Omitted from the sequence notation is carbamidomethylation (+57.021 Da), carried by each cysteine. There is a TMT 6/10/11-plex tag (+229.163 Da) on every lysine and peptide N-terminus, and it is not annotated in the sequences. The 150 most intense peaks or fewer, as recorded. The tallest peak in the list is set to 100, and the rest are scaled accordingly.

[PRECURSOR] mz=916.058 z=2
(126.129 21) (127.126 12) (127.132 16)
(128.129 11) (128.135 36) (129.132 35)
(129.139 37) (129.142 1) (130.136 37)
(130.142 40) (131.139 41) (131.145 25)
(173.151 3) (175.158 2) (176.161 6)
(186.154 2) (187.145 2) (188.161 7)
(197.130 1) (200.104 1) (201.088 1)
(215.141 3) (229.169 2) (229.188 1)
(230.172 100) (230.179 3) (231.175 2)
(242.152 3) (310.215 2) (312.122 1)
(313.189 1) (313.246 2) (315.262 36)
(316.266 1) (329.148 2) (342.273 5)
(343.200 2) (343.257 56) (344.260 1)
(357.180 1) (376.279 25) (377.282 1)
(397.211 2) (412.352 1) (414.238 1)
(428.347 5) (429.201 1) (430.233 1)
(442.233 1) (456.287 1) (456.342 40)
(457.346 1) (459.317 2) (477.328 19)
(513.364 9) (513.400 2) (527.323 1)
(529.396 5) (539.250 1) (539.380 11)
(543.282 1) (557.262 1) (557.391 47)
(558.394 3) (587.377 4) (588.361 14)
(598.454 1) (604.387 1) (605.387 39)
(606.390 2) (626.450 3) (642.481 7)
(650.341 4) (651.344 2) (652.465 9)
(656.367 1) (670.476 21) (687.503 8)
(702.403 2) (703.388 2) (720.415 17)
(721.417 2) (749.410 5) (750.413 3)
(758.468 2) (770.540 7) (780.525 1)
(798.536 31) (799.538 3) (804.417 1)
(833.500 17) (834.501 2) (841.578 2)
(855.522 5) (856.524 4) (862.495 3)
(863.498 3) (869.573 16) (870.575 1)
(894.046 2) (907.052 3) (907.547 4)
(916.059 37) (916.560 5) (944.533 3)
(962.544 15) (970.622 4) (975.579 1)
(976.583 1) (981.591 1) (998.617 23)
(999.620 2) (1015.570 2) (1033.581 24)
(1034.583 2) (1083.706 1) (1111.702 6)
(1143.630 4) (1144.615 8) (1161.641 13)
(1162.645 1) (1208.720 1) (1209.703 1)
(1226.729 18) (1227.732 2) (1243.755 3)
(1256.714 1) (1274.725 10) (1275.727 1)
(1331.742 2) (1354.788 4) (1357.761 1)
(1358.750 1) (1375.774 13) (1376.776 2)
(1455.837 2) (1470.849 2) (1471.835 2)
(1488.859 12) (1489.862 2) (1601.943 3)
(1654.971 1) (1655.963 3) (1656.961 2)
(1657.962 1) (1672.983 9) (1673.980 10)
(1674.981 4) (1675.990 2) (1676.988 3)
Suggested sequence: ILTLQAELDQTK (prob. 0.99)
Formula: C76[13C]8H145N17[15N]2O25; Theoretical neutral mass: 1830.0868 Da; Backbone bonds with an ion: 11 of 11; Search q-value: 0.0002; From protein: Protein GrpE (grpE, B8FUN5); Protein positions: 61-72; Taxon: Desulfitobacterium hafniense; Stretches of unproven order: none
Ions assigned: 230.17 is cleaved tag, 343.26 is b1, 557.39 is b3, 131.14 is reporter ion, 456.34 is b2, 130.14 is reporter ion, 605.39 is y3, 916.06 is precursor^2, 129.14 is reporter ion, 130.14 is reporter ion, 128.14 is reporter ion, 315.26 is a1, 129.13 is reporter ion, 798.54 is b5, 376.28 is y1, 131.15 is reporter ion, 1033.58 is y7, 998.62 is b7, 670.48 is b4, 126.13 is reporter ion, 477.33 is y2, 1226.73 is b9, 720.42 is y4, 833.50 is y5, 127.13 is reporter ion, 869.57 is b6, 962.54 is y6, 588.36 is y3-17, 1375.77 is y10, 1161.64 is y8, 1488.86 is y11, 127.13 is reporter ion, 128.13 is reporter ion, 539.38 is b3-18, 1274.73 is y9, 652.47 is b4-18, 1144.62 is y8-17, 770.54 is a5, 642.48 is a4, 1111.70 is b8, 428.35 is a2, 916.56 is precursor^2 M+1, 529.40 is a3, 587.38 is y3-18, 1354.79 is b10, 970.62 is a7, 907.55 is precursor-18^2 M+1, 1143.63 is y8-18, 944.53 is y6-18, 907.05 is precursor-18^2, 242.15 is internal LQ, 215.14 is internal LT, 799.54 is b5 M+1, 558.39 is b3 M+1, 999.62 is b7 M+1, 343.20 is internal TLQ, 187.15 is internal LT-28, 606.39 is y3 M+1, 721.42 is y4 M+1, 1015.57 is y7-18, 1034.58 is y7 M+1, 841.58 is a6, 1227.73 is b9 M+1, 703.39 is y4-17, 834.50 is y5 M+1, 231.18 is cleaved tag M+1, 1489.86 is y11 M+1, 329.15 is internal QAE, 459.32 is y2-18, 1455.84 is b11, 1470.85 is y11-18, 1376.78 is y10 M+1, 702.40 is y4-18, 442.23 is internal LQAE, 414.24 is internal TLQA, 870.58 is b6 M+1, 981.59 is b7-17, 200.10 is internal QA, 377.28 is y1 M+1, 1208.72 is b9-18, 1209.70 is b9-17, 197.13 is internal LT-18, 1357.76 is y10-18, 316.27 is a1 M+1, 201.09 is internal AE, 780.53 is b5-18, 344.26 is b1 M+1, 313.19 is internal LQA, 1256.71 is y9-18, 1083.71 is a8, 357.18 is internal LDQ, 1162.65 is y8 M+1, 129.14 is reporter ion, 457.35 is b2 M+1, 429.20 is internal AELD, 1275.73 is y9 M+1, 456.29 is internal LTLQ
Apparently also in the isolation window: AGYEVIIPPGLDK [z=2] - 650.34 is b4, 749.41 is b5, 758.47 is y5, 855.52 is y6, 862.50 is b6, 975.58 is b7

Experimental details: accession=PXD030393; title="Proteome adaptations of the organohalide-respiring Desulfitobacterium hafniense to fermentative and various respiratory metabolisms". Taxonomy: Desulfitobacterium hafniense DCB-2. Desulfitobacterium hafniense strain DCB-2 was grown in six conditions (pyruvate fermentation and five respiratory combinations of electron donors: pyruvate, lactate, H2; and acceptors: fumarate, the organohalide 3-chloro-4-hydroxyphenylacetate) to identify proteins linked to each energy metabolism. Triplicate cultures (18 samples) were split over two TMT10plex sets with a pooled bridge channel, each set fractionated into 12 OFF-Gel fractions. Recorded for this sample: strain: DCB-2; material: cells; extract: OFF-Gel peptide fraction; fraction: 02. enzyme=trypsin. MS2 spectra: HCD, acquired on Orbitrap Fusion Lumos.